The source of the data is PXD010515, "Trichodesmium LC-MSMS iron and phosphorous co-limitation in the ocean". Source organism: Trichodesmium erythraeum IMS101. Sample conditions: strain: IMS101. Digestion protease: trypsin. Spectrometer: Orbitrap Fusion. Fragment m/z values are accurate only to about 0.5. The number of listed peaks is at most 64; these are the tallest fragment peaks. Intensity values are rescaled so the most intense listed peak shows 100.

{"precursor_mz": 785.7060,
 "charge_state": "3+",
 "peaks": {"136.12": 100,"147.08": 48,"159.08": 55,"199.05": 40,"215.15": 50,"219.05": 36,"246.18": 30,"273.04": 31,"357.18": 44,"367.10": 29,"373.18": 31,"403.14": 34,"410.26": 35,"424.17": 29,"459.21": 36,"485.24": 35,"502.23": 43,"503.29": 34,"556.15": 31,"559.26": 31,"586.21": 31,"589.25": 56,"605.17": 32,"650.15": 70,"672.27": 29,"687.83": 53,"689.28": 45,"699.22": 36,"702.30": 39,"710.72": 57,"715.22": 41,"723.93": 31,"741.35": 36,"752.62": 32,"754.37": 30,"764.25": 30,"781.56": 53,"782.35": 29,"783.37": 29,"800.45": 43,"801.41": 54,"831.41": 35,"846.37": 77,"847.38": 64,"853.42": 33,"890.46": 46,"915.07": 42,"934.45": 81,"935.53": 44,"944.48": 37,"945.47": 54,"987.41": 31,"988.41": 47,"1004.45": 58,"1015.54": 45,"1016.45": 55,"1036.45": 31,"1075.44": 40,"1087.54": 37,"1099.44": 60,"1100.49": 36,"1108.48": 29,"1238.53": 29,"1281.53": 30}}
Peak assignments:
- 147.08: y1 +K
- 246.18: y2 +V
- 503.29: y4 +QE
- 689.28: y5 +W
- 890.46: y7 +NS
- 1004.45: y8 +N
- 1075.44: y9 +A
- 1238.53: y10 +Y
- 586.21: b5
- 367.10: b6²⁺ +M[Oxidation]
- 846.37: b7 +L
- 424.17: b7²⁺
- 945.47: b8 +V
- 1016.45: b9 +A
- 559.26: b10²⁺ +T
- 672.27: y5-NH3
- 715.22: b6-H2O
- 219.05: a2
- 136.12: imm Y
- 159.08: imm W
Best match: VFSDHM[Oxidation]LVATYANNSWQEVK (99%)
Modifications: oxidation on M6
Chemical formula: C105H155N27O33S
Share of listed intensity explained: 33%
Taxon: Trichodesmium erythraeum